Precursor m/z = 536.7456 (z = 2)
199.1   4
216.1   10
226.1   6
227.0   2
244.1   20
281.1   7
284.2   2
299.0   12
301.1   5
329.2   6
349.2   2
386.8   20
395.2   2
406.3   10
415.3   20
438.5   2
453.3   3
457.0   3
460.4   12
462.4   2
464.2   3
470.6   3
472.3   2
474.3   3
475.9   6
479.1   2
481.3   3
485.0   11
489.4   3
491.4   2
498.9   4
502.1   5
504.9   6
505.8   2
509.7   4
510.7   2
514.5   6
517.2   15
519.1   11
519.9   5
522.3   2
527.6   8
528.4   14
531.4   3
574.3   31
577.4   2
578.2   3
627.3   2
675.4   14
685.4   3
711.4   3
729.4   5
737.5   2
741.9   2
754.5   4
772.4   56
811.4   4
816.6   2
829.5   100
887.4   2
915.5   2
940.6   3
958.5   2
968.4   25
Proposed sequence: NEGPTGGPGMR 0.99
Chemical formula: C42H69N15O16S; Bonds covered: 7 of 10; Neutral mass: 1071.477 Da
Ion assignments:
199.1   4 <?>
216.1   10 <a2+>
226.1   6 <b2-H2O+>
227.0   2 <?>
244.1   20 <b2+>
281.1   7 <?>
284.2   2 <b3-NH3+>
299.0   12 <?>
301.1   5 <b3+>
329.2   6 <?>
349.2   2 <?>
386.8   20 <y8++>
395.2   2 <?>
406.3   10 <y9-H2O++>
415.3   20 <y9++>
438.5   2 <?>
453.3   3 <?>
457.0   3 <?>
460.4   12 <y4+>
462.4   2 <?>
464.2   3 <?>
470.6   3 <?>
472.3   2 <?>
474.3   3 <?>
475.9   6 <?>
479.1   2 <?>
481.3   3 <?>
485.0   11 <?>
489.4   3 <?>
491.4   2 <?>
498.9   4 <?>
502.1   5 <?>
504.9   6 <?>
505.8   2 <?>
509.7   4 <?>
510.7   2 <?>
514.5   6 <?>
517.2   15 <y5+>
519.1   11 <?>
519.9   5 <?>
522.3   2 <?>
527.6   8 <parent-H2O++>
528.4   14 <?>
531.4   3 <?>
574.3   31 <y6+>
577.4   2 <?>
578.2   3 <?>
627.3   2 <?>
675.4   14 <y7+>
685.4   3 <?>
711.4   3 <?>
729.4   5 <?>
737.5   2 <?>
741.9   2 <?>
754.5   4 <?>
772.4   56 <y8+>
811.4   4 <y9-H2O+>
816.6   2 <?>
829.5   100 <y9+>
887.4   2 <?>
915.5   2 <?>
940.6   3 <?>
958.5   2 <y10+>
968.4   25 <?>

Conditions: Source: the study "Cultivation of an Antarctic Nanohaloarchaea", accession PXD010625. Conditions of this sample: run type: fraction series; organism: Candidatus Nanohaloarchaeum antarcticus with Halorubrum lacusprofundi (enrichment co-culture); material: cells (whole cell protein extract); extract: SDS-PAGE gel slice, in-gel trypsin digest; fraction: gel slice 95-175 kDa. The peptides come from proteins digested with trypsin. Spectrometer: Orbitrap Fusion Lumos. Fragments were measured at unit resolution, so match them within 0.5 m/z.